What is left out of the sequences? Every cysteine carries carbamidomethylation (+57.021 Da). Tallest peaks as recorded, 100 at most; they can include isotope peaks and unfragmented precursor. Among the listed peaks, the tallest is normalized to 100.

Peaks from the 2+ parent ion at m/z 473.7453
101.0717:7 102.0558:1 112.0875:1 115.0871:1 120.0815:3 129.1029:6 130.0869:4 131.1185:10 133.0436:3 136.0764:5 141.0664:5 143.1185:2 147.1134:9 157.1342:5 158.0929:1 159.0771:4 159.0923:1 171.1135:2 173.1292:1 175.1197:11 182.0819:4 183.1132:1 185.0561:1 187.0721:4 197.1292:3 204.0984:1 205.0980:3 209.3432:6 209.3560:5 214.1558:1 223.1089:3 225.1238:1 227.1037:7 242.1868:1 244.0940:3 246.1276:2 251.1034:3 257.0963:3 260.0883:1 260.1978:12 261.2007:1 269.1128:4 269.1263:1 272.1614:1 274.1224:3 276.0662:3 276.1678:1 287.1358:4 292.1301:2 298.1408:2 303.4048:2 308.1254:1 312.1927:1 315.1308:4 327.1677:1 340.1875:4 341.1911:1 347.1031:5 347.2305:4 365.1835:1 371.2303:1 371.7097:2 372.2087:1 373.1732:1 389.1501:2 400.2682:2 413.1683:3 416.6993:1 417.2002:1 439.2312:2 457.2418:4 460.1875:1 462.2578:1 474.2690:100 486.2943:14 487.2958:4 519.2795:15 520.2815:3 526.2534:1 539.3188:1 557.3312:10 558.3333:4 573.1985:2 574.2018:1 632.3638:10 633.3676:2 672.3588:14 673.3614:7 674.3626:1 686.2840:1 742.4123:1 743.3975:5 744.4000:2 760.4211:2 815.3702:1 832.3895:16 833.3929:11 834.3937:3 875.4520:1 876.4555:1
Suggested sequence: ADQLGDSLK (high, 99%)
Mods: none
Calculated mass: 945.4767 Da
Error: -0.7 ppm
Backbone bonds with an ion: 8 of 8
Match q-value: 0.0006
Source protein: Malate dehydrogenase, mitochondrial (Mdh2, Q9VEB1)
Location: 83-91
Neutral mass: 945.476 Da
Specificity: one end was not made by the enzyme
Order not fixed by the main ion series: none
Matched peaks: imm(Q) at 101.0717, y1-H2O at 129.1029, y1-NH3 at 130.0869, y1 at 147.1134, a2 at 159.0771, b2 at 187.0721, y2-H2O at 242.1868, internal GDS at 260.0883, y2 at 260.1978, y2 isotope at 261.2007, a3 at 287.1358, b3 at 315.1308, y3 at 347.2305, y7-H2O++ at 371.7097, y7-H2O++ isotope at 372.2087, internal LGDS at 373.1732, y4 at 462.2578, y5 at 519.2795, y5 isotope at 520.2815, y6 at 632.3638, y6 isotope at 633.3676, y7-H2O at 742.4123, y7-NH3 at 743.3975, y7-NH3 isotope at 744.4000, y7 at 760.4211, y8 at 875.4520, y8 isotope at 876.4555

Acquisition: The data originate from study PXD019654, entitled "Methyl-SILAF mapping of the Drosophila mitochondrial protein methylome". The analysed material came from Drosophila melanogaster. Enzyme: trypsin. Fragmented by HCD.